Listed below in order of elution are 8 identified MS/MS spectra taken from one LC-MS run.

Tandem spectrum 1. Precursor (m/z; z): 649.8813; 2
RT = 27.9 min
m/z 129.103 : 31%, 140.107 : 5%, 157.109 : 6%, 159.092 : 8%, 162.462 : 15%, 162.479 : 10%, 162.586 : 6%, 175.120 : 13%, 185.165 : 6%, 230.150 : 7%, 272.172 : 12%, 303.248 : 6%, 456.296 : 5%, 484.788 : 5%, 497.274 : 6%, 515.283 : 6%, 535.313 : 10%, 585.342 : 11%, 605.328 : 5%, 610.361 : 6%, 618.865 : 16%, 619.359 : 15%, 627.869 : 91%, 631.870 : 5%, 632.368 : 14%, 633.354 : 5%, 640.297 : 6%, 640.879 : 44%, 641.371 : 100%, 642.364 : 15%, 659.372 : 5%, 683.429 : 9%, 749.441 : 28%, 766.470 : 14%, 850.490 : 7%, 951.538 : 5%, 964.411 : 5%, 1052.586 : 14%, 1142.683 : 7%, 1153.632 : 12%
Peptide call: KTTTTPGRK(prop)PR [0.90]
Fragment matches: 157.109 = y1-18, 175.120 = y1, 230.150 = b2, 272.172 = y2, 456.296 = y3, 484.788 = y8^2, 515.283 = b5-18, 535.313 = y9^2, 640.879 = parent-18^2, 641.371 = parent-17^2, 749.441 = y6-17, 766.470 = y6, 850.490 = y7-17, 951.538 = y8-17, 1052.586 = y9-17, 1153.632 = y10-17

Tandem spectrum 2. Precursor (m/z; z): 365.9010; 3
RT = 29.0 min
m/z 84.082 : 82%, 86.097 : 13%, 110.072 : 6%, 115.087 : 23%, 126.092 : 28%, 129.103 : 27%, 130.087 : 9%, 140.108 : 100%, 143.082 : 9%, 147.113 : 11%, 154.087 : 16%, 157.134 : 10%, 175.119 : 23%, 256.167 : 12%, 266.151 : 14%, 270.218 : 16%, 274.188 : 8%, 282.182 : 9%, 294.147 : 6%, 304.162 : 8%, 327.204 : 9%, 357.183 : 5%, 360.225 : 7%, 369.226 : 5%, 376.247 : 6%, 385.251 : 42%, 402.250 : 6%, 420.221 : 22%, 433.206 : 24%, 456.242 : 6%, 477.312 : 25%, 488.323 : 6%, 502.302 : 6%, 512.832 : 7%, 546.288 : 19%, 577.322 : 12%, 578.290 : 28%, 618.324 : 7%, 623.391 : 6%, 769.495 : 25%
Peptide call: AAK(prop)PK(prop)KAAAK [0.90]
Fragment matches: 84.082 = imm K-17, 115.087 = a2, 129.103 = y1-18, 130.087 = y1-17, 143.082 = b2, 147.113 = y1, 327.204 = b3, 360.225 = y4, 385.251 = y7^2, 477.312 = y8^2, 488.323 = y5, 512.832 = y9^2, 623.391 = internal-PK(prop)KAAA, 769.495 = y7

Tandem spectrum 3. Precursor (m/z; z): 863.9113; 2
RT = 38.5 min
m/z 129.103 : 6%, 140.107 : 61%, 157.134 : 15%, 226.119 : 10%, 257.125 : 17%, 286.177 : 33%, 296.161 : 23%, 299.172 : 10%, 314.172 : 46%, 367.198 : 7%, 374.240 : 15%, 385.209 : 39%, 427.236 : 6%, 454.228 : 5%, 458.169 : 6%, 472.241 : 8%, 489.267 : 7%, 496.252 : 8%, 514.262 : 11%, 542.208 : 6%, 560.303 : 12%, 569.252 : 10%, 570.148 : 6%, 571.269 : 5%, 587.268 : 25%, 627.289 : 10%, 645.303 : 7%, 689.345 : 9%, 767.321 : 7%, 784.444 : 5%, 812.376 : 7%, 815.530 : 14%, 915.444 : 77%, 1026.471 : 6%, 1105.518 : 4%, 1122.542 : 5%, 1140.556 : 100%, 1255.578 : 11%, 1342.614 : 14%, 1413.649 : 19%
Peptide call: K(prop)EASDPQPEEADGGLK [0.85]
Fragment matches: 129.103 = y1-18, 157.134 = a1, 226.119 = internal-PQ, 286.177 = a2, 296.161 = b2-18, 314.172 = b2, 367.198 = b3-18, 374.240 = y4, 385.209 = b3, 454.228 = b4-18, 472.241 = b4, 489.267 = y5, 542.208 = internal-PEEAD, 560.303 = y6, 569.252 = b5-18, 587.268 = b5, 689.345 = y7, 812.376 = b7, 915.444 = y9, 1026.471 = y10-17, 1122.542 = y11-18, 1140.556 = y11, 1255.578 = y12, 1342.614 = y13, 1413.649 = y14

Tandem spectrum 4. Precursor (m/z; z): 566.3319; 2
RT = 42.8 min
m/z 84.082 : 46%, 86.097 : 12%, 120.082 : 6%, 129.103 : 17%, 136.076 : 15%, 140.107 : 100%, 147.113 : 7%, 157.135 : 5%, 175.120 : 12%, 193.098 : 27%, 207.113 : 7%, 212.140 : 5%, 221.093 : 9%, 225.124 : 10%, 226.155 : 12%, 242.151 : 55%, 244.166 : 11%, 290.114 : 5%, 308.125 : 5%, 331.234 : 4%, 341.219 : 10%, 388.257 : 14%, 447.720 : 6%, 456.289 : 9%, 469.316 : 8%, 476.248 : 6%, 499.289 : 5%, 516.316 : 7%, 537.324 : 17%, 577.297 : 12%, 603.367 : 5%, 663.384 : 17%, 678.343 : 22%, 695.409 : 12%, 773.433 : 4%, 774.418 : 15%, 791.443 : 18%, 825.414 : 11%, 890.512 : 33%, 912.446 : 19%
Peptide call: GK(prop)VQFQGK(prop)K [0.90]
Fragment matches: 84.082 = imm K-17, 120.082 = imm F, 129.103 = y1-18, 147.113 = y1, 225.124 = b2-17, 242.151 = b2, 331.234 = y2, 341.219 = b3, 388.257 = y3, 499.289 = y4-17, 516.316 = y4, 663.384 = y5, 774.418 = y6-17, 791.443 = y6, 890.512 = y7

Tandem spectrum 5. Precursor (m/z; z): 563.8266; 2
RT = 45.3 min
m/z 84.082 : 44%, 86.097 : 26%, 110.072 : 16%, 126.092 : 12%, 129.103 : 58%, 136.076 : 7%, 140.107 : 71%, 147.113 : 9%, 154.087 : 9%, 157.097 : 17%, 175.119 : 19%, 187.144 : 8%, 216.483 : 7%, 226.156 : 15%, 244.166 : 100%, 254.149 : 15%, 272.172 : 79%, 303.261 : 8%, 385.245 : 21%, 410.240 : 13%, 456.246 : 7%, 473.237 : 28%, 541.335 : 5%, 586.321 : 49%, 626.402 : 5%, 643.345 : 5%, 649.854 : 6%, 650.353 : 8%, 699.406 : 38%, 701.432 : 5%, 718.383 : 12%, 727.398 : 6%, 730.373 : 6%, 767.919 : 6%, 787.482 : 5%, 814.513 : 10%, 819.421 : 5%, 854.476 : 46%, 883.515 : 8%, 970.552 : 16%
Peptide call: GVSK(prop)IIGGDPK [0.90]
Fragment matches: 84.082 = imm K-17, 86.097 = imm L/I, 129.103 = a2, 147.113 = y1, 157.097 = b2, 226.156 = y2-18, 244.166 = y2, 385.245 = internal-SK(prop)I, 410.240 = b4-18, 473.237 = y5, 541.335 = b5, 586.321 = y6, 699.406 = y7, 970.552 = y9

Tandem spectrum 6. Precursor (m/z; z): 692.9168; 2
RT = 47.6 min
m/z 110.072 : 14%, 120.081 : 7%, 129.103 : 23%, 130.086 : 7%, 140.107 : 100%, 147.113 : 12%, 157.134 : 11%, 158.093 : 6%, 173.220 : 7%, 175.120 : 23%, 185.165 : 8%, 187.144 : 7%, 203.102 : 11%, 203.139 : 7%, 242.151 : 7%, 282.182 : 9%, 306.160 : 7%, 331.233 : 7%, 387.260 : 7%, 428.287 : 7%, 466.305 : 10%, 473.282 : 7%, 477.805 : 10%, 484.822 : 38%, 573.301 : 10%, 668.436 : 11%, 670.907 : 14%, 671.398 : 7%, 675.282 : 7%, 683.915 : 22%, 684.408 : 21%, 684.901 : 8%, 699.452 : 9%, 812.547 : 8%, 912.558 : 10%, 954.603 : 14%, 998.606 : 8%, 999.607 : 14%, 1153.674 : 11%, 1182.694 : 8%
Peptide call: ITSDRLLIK(prop)GGR [0.85]
Fragment matches: 158.093 = y1-17, 175.120 = y1, 187.144 = a2, 473.282 = y4, 484.822 = y8^2, 573.301 = b5, 683.915 = parent-18^2, 684.408 = parent-17^2, 699.452 = y6, 812.547 = y7, 912.558 = b8

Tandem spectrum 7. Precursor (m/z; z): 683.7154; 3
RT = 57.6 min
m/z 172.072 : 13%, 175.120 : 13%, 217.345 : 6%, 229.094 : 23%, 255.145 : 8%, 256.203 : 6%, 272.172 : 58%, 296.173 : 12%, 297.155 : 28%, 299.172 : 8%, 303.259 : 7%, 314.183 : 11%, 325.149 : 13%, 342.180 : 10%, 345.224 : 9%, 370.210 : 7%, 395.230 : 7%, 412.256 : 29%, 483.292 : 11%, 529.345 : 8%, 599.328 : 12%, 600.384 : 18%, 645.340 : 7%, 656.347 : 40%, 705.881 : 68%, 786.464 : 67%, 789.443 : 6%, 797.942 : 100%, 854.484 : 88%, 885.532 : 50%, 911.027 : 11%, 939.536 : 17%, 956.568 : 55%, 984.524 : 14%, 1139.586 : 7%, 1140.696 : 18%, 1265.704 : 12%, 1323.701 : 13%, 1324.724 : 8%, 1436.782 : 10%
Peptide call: GNGLIK(prop)VNGRPLEMIEPR [0.90]
Fragment matches: 172.072 = b2, 175.120 = y1, 229.094 = b3, 255.145 = y2-17, 272.172 = y2, 314.183 = a4, 325.149 = b4-17, 342.180 = b4, 599.328 = y10^2, 645.340 = y5, 656.347 = y11^2, 705.881 = y12^2, 797.942 = y13^2, 854.484 = y14^2, 911.027 = y15^2, 939.536 = y16^2, 984.524 = y8

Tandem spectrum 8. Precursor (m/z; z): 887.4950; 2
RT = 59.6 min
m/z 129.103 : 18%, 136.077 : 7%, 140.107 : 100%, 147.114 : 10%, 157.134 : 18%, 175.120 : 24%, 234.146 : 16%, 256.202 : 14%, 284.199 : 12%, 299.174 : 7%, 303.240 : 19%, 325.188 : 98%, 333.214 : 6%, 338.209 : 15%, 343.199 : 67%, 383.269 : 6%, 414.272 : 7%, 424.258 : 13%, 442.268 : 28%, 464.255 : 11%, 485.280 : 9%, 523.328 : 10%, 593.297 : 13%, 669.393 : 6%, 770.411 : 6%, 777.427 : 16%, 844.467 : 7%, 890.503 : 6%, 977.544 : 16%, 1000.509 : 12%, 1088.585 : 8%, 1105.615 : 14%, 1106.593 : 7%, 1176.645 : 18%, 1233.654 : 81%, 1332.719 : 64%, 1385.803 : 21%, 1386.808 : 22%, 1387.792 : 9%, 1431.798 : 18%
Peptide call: GTK(prop)VVGAQSLK(prop)EMVSK [0.90]
Fragment matches: 129.103 = y1-18, 147.114 = y1, 234.146 = y2, 256.202 = internal-K(prop)V-28, 284.199 = internal-K(prop)V, 325.188 = b3-18, 333.214 = y3, 343.199 = b3, 383.269 = internal-K(prop)VV, 414.272 = a4, 424.258 = b4-18, 442.268 = b4, 464.255 = y4, 523.328 = b5-18, 593.297 = y5, 669.393 = b7, 777.427 = y6, 890.503 = y7, 977.544 = y8, 1088.585 = y9-17, 1176.645 = y10, 1233.654 = y11, 1332.719 = y12, 1431.798 = y13

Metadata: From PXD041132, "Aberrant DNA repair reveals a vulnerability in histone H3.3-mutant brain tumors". Taxon: Homo sapiens. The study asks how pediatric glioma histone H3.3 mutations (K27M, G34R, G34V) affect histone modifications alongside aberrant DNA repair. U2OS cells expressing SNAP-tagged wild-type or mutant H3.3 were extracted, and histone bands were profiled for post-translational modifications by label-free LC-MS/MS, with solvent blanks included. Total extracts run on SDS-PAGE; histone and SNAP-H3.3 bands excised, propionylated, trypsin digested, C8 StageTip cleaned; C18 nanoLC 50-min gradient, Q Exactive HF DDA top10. The sample: strain: U2OS; material: cells (histone gel bands from total extract). Peptides were generated by digestion with trypsin. Run on Q Exactive HF, fragmented with HCD.